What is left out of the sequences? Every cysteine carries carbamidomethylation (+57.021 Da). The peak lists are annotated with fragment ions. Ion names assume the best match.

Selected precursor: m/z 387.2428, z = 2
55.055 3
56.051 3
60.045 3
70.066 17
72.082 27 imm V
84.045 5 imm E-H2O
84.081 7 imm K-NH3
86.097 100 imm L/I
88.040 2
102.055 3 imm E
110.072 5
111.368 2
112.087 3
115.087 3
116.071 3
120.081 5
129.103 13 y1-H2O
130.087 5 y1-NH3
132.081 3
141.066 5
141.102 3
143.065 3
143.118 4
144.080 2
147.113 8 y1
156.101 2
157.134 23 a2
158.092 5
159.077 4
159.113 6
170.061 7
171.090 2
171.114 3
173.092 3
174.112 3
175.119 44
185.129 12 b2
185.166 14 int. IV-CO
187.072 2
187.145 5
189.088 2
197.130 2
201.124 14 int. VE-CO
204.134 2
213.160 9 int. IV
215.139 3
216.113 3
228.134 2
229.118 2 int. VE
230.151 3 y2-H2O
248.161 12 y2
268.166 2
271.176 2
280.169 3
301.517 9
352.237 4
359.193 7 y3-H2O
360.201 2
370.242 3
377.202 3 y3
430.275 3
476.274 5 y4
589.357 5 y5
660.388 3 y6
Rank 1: LAIVETK
Conf.: 0.99
Theoretical neutral mass: 772.4695 Da; Mass error: +2.1 ppm; Backbone bonds with an ion: 6 of 6; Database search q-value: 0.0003

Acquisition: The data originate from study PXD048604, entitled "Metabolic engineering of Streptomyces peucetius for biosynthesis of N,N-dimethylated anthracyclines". The sample is from Streptomyces peucetius subsp. caesius. Cleavage enzyme: trypsin. Which instrument and fragmentation? Q Exactive HF and HCD.